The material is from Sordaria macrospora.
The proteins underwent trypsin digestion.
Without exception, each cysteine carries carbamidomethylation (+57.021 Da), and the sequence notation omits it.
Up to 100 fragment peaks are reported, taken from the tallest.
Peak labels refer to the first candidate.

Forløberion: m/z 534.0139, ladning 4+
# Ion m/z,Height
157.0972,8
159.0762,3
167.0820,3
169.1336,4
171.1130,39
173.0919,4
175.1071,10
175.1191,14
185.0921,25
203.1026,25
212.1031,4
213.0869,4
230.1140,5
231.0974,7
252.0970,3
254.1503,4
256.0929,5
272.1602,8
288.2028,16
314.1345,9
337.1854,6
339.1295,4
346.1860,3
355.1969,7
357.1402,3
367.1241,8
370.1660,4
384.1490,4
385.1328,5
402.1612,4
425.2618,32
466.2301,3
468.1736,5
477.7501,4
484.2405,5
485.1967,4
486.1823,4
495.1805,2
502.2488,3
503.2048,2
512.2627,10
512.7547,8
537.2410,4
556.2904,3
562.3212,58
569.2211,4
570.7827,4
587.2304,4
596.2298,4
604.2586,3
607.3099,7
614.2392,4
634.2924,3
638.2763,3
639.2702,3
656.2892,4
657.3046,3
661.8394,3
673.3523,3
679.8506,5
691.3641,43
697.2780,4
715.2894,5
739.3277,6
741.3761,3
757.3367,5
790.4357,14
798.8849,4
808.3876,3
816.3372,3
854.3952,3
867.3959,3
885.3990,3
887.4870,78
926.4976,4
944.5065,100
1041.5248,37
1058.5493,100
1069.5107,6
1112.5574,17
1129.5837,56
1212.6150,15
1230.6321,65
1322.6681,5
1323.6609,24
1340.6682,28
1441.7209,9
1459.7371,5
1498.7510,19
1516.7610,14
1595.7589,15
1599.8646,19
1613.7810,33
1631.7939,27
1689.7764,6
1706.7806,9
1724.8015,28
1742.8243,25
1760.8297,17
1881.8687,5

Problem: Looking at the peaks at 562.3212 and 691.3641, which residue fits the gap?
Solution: gap=129.0429; residue=glutamate (E); residue mass=129.0426

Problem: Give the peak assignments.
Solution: 175.12: y1 | 288.20: y2 | 425.26: y3 | 562.32: y4 | 691.36: y5 | 346.19: y5^2 | 790.44: y6 | 887.49: y7 | 944.51: y8 | 1058.55: y9 | 1129.58: y10 | 1230.63: y11 | 679.85: y12^2 | 1459.74: y13 | 1516.76: y14 | 1631.79: y15 | 1760.83: y16 | 171.11: b2 | 272.16: b3 | 502.25: b5 | 673.35: y5-H2O | 926.50: y8-H2O | 1041.52: y9-NH3 | 1112.56: y10-NH3 | 556.29: y10-H2O^2 | 1212.62: y11-H2O | 607.31: y11-NH3^2 | 1441.72: y13-H2O | 1498.75: y14-H2O | 1613.78: y15-H2O | 1742.82: y16-H2O | 254.15: b3-H2O | 355.20: b4-H2O | 484.24: b5-H2O | 656.29: b7-H2O | 757.34: b8-H2O | 885.40: b9-H2O | 159.08: GT internal | 173.09: TA internal | 175.11: TT-CO internal | 185.09: TT-H2O internal | 203.10: TT internal | 212.10: TQ-H2O internal | 213.09: TE-H2O internal | 230.11: TQ internal | 231.10: TE internal | 402.16: N(+0.98)GTQ internal

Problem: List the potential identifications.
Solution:
1. AVTTEN(+0.98)GTQTANGPVEHHIR	99%